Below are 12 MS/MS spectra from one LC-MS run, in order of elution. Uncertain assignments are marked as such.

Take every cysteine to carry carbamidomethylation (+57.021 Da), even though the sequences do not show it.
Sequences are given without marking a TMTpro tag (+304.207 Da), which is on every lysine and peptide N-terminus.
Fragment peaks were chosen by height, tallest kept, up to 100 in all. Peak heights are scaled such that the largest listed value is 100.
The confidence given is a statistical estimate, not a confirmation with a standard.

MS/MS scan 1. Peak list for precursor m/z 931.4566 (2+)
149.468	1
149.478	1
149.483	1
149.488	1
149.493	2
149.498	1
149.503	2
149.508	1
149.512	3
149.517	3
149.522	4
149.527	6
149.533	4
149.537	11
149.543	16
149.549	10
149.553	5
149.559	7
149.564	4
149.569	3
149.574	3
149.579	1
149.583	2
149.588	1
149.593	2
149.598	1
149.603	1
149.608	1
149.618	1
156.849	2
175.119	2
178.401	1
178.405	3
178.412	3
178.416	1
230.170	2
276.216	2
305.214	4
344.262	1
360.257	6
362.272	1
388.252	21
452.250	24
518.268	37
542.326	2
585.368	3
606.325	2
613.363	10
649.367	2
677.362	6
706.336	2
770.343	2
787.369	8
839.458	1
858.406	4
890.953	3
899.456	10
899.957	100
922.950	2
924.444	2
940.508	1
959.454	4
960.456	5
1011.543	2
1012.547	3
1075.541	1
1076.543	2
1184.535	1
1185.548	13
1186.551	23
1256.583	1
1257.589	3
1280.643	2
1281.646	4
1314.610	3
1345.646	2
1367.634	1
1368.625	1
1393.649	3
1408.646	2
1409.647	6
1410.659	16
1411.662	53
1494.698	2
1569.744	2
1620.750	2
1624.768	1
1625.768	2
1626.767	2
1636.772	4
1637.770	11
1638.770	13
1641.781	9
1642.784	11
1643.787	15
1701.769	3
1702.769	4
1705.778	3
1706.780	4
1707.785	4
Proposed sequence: M[Oxidation]PGAPETAPGDGAGASR
Estimated confidence: confident
Alternatives: nothing close
Share of listed intensity explained: 26%
Matched peaks:
175.119 → y1
305.214 → tag ion
452.250 → b1
518.268 → y6
542.326 → b3-64
606.325 → b3
613.363 → b4-64
649.367 → a4
677.362 → b4
770.343 → y9-17
787.369 → y9
839.458 → b6-64
858.406 → y10
899.456 → precursor-64^2+
922.950 → precursor-17^2+
940.508 → b7-64
959.454 → y11
960.456 → y11 isotope
1011.543 → b8-64
1075.541 → b8
1076.543 → b8 isotope
1185.548 → y13
1256.583 → y14
1280.643 → b11-64
1410.659 → y16

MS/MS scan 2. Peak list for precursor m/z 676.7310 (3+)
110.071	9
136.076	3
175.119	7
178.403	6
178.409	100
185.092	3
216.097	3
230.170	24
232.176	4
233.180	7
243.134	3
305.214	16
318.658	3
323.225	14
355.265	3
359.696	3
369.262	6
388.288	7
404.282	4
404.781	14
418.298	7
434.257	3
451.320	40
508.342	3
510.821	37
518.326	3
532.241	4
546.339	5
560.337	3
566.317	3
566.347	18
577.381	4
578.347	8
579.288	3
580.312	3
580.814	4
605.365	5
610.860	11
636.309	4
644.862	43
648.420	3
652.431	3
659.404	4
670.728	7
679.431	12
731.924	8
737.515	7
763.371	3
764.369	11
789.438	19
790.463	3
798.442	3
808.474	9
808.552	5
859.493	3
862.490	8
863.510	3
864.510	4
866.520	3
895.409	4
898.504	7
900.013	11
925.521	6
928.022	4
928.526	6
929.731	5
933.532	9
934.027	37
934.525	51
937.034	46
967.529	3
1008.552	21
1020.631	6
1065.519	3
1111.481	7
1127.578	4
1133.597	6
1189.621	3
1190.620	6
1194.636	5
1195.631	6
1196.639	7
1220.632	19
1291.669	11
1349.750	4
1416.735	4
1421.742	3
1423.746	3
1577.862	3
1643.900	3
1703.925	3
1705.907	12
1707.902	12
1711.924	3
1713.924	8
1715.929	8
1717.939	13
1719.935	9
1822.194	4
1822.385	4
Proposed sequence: KAPDAEELDK
Estimated confidence: confident
Alternatives: nothing close
Share of listed intensity explained: 29%
Matched peaks:
305.214 → tag ion
369.262 → b1^2+
404.781 → b2^2+
451.320 → y1
510.821 → b4^2+
546.339 → b5^2+
566.347 → y2
610.860 → b6^2+
670.728 → precursor-18^3+
679.431 → y3
731.924 → b8^2+
737.515 → b1
789.438 → b9^2+
790.463 → y4-18
808.474 → y4
808.552 → b2
1008.552 → y6
1020.631 → b4
1220.632 → y8
1291.669 → y9
1349.750 → b7
1577.862 → b9

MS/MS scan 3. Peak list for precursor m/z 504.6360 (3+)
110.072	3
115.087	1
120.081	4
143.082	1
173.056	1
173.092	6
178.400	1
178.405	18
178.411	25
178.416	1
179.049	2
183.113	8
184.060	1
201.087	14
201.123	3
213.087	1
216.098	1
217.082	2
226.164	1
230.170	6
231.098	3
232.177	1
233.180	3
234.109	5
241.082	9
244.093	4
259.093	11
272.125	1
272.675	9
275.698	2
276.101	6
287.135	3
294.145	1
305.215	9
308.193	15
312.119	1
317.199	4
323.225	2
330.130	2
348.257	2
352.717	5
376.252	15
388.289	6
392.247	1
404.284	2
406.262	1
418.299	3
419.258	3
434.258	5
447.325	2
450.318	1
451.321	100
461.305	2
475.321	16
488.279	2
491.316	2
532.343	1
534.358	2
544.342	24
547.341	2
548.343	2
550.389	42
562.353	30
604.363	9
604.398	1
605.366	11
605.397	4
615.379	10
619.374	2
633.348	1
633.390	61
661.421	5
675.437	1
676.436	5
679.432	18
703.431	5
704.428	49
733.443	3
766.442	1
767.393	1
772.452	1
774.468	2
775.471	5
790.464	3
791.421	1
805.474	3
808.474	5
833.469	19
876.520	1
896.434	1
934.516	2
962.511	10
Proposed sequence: AVSAAEEVK
Estimated confidence: confident
Alternatives: nothing close
Share of listed intensity explained: 69%
Matched peaks:
115.087 → AA-28 internal
143.082 → AA internal
173.092 → AE-28 internal
201.087 → AE internal
226.164 → y1^2+
231.098 → EE-28 internal
241.082 → EE-18 internal
259.093 → EE internal
272.125 → AAE internal
275.698 → y2^2+
305.215 → tag ion
312.119 → AEE-18 internal
330.130 → AEE internal
348.257 → a1
376.252 → b1
447.325 → a2
451.321 → y1
475.321 → b2
534.358 → a3
544.342 → b3-18
550.389 → y2
562.353 → b3
605.397 → a4
615.379 → b4-18
633.390 → b4
661.421 → y3-18
676.436 → a5
679.432 → y3
704.428 → b5
790.464 → y4-18
805.474 → a6
808.474 → y4
833.469 → b6
934.516 → a7
962.511 → b7

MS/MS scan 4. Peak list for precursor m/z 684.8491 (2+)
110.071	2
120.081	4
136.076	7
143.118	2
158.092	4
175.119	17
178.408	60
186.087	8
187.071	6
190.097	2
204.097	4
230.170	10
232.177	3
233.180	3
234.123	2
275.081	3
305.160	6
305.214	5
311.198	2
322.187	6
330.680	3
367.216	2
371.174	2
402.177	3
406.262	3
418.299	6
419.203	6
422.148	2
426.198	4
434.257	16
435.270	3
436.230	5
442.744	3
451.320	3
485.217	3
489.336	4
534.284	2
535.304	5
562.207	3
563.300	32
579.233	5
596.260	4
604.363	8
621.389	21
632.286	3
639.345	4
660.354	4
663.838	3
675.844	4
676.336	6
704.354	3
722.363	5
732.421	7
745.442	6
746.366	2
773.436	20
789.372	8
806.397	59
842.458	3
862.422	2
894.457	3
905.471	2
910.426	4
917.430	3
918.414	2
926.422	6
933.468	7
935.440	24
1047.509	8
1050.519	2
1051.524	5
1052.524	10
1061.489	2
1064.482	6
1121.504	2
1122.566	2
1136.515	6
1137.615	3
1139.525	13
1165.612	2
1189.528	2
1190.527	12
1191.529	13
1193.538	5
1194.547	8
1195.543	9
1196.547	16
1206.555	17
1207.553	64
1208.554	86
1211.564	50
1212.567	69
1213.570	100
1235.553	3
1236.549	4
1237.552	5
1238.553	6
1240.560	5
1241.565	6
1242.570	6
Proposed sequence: EEPLCNFR
Estimated confidence: confident
Alternatives: nothing close
Share of listed intensity explained: 27%
Matched peaks:
120.081 → imm F
158.092 → y1-17
175.119 → y1
305.160 → y2-17
305.214 → tag ion
322.187 → y2
371.174 → PLC internal
406.262 → a1
419.203 → y3-17
422.148 → CNF internal
434.257 → b1
436.230 → y3
485.217 → PLCN internal
535.304 → a2
563.300 → b2
579.233 → y4-17
596.260 → y4
632.286 → PLCNF internal
660.354 → b3
675.844 → precursor-18^2+
676.336 → precursor-17^2+
745.442 → a4
773.436 → b4
789.372 → y6-17
806.397 → y6
905.471 → a5
917.430 → y7-18
918.414 → y7-17
933.468 → b5
935.440 → y7
1047.509 → b6

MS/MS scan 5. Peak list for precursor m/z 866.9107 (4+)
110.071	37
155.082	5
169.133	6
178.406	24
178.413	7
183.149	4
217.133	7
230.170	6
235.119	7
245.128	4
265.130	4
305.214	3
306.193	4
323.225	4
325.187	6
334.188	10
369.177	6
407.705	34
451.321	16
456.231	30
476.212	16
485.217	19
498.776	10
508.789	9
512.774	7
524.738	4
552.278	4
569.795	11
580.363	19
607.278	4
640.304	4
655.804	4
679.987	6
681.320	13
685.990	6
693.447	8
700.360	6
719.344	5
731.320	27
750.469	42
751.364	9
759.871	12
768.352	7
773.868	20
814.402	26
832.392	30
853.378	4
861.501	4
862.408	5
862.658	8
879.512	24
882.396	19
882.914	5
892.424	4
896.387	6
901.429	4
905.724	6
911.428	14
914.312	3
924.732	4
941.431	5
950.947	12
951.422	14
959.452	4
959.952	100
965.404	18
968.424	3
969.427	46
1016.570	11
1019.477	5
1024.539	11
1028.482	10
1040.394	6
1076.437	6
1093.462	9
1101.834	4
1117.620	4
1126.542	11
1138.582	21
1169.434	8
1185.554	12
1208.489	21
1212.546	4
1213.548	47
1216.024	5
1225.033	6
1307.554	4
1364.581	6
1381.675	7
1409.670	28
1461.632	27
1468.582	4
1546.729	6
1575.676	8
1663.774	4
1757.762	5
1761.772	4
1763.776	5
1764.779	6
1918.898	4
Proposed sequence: SCESNSPFPVHPGTPECCTHEGLEK
Estimated confidence: confident
Alternatives: nothing close
Share of listed intensity explained: 59%
Matched peaks:
110.071 → imm H
155.082 → PG internal
217.133 → PF-28 internal
235.119 → HP internal
245.128 → PF internal
305.214 → tag ion
334.188 → PVH internal
451.321 → y1
508.789 → y6^2+
552.278 → b2
580.363 → y2
640.304 → y14^3+
681.320 → b3
685.990 → y15^3+
693.447 → y3
719.344 → y9^2+
750.469 → y4
751.364 → y17^3+
768.352 → b4
773.868 → b11^2+
832.392 → y11^2+
861.501 → y5-18
862.408 → precursor-18^4+
862.658 → precursor-17^4+
879.512 → y5
882.396 → b5
882.914 → y12^2+
892.424 → b14-18^2+
901.429 → b14^2+
905.724 → b21^3+
911.428 → y13^2+
924.732 → b22^3+
941.431 → a6
950.947 → y14-18^2+
951.422 → b6-18
959.952 → y14^2+
969.427 → b6
1016.570 → y6
1019.477 → y15-18^2+
1028.482 → y15^2+
1117.620 → y7
1126.542 → y17^2+
1185.554 → a8
1213.548 → b8
1216.024 → b19-18^2+
1225.033 → b19^2+
1381.675 → a10
1409.670 → b10
1546.729 → b11
1663.774 → y11
1918.898 → y14

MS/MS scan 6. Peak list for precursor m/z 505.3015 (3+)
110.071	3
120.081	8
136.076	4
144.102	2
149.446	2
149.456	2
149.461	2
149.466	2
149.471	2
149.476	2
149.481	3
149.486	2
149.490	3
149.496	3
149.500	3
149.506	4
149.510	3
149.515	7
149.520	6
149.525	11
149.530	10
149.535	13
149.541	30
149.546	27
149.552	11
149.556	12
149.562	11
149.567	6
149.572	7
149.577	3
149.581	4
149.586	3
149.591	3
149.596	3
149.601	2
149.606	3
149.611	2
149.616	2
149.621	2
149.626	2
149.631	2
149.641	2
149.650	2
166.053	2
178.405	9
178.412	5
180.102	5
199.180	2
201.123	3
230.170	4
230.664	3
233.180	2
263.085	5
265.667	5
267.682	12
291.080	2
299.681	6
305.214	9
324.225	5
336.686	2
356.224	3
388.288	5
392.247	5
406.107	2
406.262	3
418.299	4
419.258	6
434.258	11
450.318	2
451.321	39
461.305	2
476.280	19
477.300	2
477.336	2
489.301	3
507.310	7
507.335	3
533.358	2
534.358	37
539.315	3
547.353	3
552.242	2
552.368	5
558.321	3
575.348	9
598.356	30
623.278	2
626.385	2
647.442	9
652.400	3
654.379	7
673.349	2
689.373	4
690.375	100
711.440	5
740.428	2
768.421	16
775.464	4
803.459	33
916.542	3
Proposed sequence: NGVDLLM[Oxidation]K
Estimated confidence: confident
Alternatives: nothing close
Share of listed intensity explained: 47%
Matched peaks:
267.682 → y2-64^2+
299.681 → y2^2+
305.214 → tag ion
324.225 → y3-64^2+
356.224 → y3^2+
419.258 → b1
451.321 → y1
476.280 → b2
534.358 → y2-64
539.315 → y7-18^2+
547.353 → a3
558.321 → b3-17
575.348 → b3
598.356 → y2
647.442 → y3-64
673.349 → b4-17
690.375 → b4
711.440 → y3
775.464 → a5
803.459 → b5
916.542 → b6

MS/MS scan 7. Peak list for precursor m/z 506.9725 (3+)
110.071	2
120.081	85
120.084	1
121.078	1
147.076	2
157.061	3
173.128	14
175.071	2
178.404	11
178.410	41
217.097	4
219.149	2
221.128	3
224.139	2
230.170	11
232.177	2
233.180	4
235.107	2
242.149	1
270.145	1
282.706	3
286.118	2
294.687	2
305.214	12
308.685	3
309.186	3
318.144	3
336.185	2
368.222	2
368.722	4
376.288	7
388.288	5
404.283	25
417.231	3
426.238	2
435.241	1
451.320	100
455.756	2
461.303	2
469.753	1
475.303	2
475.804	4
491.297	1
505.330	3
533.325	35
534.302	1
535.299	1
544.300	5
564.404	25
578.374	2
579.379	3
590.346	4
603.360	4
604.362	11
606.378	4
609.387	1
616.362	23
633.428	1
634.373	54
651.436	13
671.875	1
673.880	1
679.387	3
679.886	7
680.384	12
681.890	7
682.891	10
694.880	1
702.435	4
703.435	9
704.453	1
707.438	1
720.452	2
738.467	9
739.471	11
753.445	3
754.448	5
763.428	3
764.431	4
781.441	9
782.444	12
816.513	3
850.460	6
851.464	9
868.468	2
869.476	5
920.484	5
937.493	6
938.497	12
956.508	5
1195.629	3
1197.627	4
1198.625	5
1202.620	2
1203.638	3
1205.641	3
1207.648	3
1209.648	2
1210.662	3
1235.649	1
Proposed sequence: VETFSSLK
Estimated confidence: confident
Alternatives: nothing close
Share of listed intensity explained: 57%
Matched peaks:
120.081 → imm F
147.076 → SS-28 internal
157.061 → SS-18 internal
175.071 → SS internal
217.097 → FS-18 internal
235.107 → FS internal
282.706 → y2^2+
305.214 → tag ion
376.288 → a1
404.283 → b1
451.320 → y1
505.330 → a2
533.325 → b2
564.404 → y2
606.378 → a3
616.362 → b3-18
633.428 → y3-18
634.373 → b3
651.436 → y3
720.452 → y4-18
738.467 → y4
753.445 → a4
763.428 → b4-18
781.441 → b4
850.460 → b5-18
868.468 → b5
937.493 → b6-18

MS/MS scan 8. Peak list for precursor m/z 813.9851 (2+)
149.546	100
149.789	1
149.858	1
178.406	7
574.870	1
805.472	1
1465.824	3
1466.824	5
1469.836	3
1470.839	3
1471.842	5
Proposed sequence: STLLQVLQHQR
Estimated confidence: tentative
Alternatives: nothing close
Matched peaks:
805.472 → precursor-17^2+

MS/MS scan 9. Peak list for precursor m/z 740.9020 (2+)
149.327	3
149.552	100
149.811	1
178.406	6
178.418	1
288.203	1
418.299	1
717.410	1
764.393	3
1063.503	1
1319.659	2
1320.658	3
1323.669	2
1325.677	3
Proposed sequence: LSPDFAEELR
Estimated confidence: fairly confident
Alternatives: nothing close
Share of listed intensity explained: 6%
Matched peaks:
288.203 → y2
418.299 → b1
717.410 → b4
764.393 → y6
1063.503 → y9

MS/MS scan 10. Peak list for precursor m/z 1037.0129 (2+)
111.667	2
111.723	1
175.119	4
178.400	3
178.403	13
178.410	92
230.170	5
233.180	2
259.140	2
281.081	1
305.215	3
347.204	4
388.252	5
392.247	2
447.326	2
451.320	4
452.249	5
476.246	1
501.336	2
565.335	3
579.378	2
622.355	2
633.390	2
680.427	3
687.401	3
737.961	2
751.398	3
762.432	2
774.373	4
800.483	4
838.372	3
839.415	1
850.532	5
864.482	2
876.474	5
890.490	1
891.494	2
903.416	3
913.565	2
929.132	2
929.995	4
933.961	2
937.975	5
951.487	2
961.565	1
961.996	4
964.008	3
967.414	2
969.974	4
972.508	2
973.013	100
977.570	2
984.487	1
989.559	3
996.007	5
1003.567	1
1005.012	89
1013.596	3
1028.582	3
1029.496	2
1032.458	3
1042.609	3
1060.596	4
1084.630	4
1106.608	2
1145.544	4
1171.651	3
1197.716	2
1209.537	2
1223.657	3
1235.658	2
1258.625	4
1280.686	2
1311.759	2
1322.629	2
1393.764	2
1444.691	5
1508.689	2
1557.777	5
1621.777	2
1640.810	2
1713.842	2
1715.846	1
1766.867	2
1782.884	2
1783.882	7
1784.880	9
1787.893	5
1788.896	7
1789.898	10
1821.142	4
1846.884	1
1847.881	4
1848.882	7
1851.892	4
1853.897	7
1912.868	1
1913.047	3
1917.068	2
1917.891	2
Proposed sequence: M[Oxidation]LGELLEESQM[Oxidation]EATR
Estimated confidence: fairly confident
Alternatives: nothing close
Share of listed intensity explained: 31%
Matched peaks:
175.119 → y1
259.140 → y2-17
305.215 → tag ion
347.204 → y3
452.249 → b1
476.246 → y4
501.336 → b2-64
565.335 → b2
622.355 → b3
687.401 → b4-64
751.398 → b4
774.373 → y7-64
800.483 → b5-64
838.372 → y7
864.482 → b5
903.416 → y8-64
913.565 → b6-64
967.414 → y8
977.570 → b6
1005.012 → precursor-64^2+
1032.458 → y9-64
1042.609 → b7-64
1106.608 → b7
1145.544 → y10-64
1171.651 → b8-64
1209.537 → y10
1235.658 → b8
1258.625 → y11-64
1322.629 → y11
1444.691 → y13-64
1508.689 → y13
1557.777 → y14-64
1621.777 → y14

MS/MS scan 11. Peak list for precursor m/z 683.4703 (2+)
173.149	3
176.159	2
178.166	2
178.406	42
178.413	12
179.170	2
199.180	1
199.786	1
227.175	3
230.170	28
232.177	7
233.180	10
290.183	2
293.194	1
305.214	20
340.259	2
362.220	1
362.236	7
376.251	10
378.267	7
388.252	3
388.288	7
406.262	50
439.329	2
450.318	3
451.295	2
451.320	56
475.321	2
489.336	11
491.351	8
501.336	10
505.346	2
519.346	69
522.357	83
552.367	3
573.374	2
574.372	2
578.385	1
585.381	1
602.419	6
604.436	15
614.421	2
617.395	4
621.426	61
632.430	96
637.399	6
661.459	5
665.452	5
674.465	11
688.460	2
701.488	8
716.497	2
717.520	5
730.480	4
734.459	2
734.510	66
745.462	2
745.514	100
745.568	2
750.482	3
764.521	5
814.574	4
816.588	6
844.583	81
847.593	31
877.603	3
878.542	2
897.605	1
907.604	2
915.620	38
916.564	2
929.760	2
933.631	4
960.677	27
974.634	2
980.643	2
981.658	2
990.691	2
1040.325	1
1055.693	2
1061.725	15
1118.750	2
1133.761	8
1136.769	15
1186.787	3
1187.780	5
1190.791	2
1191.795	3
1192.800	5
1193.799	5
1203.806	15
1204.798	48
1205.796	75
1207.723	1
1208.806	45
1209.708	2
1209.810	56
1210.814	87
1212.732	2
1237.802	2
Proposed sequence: TLILVAK
Estimated confidence: confident
Alternatives: nothing close
Share of listed intensity explained: 57%
Matched peaks:
199.180 → LI-28 internal
227.175 → LI internal
305.214 → tag ion
340.259 → LIL internal
378.267 → a1
406.262 → b1
439.329 → LILV internal
451.320 → y1
491.351 → a2
501.336 → b2-18
519.346 → b2
522.357 → y2
604.436 → a3
614.421 → b3-18
621.426 → y3
632.430 → b3
674.465 → precursor-18^2+
716.497 → y4-18
717.520 → a4
734.510 → y4
745.514 → b4
816.588 → a5
844.583 → b5
847.593 → y5
897.605 → b6-18
915.620 → b6
960.677 → y6

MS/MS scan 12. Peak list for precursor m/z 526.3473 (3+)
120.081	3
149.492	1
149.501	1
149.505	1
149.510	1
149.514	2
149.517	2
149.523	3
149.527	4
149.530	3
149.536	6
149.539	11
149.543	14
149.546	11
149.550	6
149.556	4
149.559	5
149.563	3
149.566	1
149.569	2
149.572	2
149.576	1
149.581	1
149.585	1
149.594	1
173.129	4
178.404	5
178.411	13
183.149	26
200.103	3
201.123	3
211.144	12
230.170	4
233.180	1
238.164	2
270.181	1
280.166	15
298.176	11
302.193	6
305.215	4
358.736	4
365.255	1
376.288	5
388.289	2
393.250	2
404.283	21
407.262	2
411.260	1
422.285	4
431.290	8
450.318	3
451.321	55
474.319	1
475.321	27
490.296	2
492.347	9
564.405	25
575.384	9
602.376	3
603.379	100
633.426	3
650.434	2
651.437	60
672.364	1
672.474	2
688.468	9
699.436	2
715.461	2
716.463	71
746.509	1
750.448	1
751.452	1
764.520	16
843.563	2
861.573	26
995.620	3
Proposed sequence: VAQLPLSLK
Estimated confidence: confident
Alternatives: nothing close
Share of listed intensity explained: 76%
Matched peaks:
173.129 → LS-28 internal
183.149 → LP-28 internal
200.103 → AQ internal
201.123 → LS internal
211.144 → LP internal
280.166 → PLS-18 internal
298.176 → PLS internal
305.215 → tag ion
376.288 → a1
404.283 → b1
411.260 → LPLS internal
422.285 → y5-18^2+
431.290 → y5^2+
451.321 → y1
475.321 → b2
564.405 → y2
575.384 → a3
603.379 → b3
633.426 → y3-18
651.437 → y3
688.468 → a4
699.436 → b4-17
716.463 → b4
746.509 → y4-18
764.520 → y4
843.563 → y5-18
861.573 → y5
995.620 → b7-18

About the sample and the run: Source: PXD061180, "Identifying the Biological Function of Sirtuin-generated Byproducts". The material is from Homo sapiens. Sample conditions: strain: HCT116; material: cell lysate; extract: soluble fraction after 48-58 °C heat gradient; multiplexed treatments: water control, O-acetyl-ADP-ribose, ADP-ribose, nicotinamide, NAD, AMP (1 mM each). The proteins underwent trypsin digestion. Acquired on Orbitrap Fusion Lumos with HCD.